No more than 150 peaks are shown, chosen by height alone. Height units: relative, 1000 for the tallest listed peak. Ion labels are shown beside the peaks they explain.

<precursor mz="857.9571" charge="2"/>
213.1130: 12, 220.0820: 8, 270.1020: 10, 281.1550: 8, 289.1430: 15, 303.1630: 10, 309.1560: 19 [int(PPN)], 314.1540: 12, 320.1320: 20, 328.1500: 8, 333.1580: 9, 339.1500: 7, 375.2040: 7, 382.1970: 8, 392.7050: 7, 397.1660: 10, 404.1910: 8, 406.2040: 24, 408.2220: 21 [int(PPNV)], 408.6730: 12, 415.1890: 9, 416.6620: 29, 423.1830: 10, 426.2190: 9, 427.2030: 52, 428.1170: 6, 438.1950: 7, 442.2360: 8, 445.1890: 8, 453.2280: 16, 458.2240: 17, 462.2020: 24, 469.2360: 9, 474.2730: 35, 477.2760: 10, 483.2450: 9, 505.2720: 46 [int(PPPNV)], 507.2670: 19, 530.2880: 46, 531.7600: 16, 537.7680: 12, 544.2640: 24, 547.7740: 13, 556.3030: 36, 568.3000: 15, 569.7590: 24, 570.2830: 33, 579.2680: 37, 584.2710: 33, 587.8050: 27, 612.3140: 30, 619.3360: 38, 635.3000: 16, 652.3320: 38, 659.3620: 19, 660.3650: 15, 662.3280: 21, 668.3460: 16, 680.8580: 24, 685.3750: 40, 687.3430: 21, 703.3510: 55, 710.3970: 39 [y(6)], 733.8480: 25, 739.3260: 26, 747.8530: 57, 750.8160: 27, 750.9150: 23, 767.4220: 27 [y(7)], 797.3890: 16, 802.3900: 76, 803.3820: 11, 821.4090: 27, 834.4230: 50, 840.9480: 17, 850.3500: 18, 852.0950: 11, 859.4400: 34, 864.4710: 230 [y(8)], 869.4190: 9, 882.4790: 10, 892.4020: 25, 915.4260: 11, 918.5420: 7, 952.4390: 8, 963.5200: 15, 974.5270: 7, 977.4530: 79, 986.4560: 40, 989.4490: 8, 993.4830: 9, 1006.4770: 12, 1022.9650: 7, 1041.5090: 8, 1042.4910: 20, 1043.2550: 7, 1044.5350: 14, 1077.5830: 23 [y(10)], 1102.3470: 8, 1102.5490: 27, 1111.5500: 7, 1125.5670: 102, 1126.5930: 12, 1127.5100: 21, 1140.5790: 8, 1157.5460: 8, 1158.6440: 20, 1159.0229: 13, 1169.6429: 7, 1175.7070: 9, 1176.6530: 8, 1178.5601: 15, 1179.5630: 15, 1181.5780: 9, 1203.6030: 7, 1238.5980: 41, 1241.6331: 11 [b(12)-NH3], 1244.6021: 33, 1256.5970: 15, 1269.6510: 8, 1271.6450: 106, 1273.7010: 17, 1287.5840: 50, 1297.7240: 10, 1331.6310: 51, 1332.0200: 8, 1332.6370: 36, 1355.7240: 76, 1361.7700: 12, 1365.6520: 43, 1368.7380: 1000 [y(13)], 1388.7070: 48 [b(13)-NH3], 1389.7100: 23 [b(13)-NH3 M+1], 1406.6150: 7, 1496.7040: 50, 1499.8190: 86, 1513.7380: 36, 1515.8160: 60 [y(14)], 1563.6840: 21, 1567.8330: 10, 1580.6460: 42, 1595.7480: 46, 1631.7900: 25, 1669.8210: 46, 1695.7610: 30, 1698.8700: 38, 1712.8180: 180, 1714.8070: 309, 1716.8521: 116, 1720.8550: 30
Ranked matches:
  QAFPPPNVPGPRFPPP: low, 55%

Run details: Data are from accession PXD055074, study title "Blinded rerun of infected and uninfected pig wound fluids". In terms of species, the sample is from Sus scrofa domesticus. Conditions of this sample: material: wound fluid from dressing; time: 24 hours post infection (day 1); extract: endogenous peptides (30 kDa filtrate). The peptides result from digestion with trypsin. Acquisition instrument: timsTOF HT.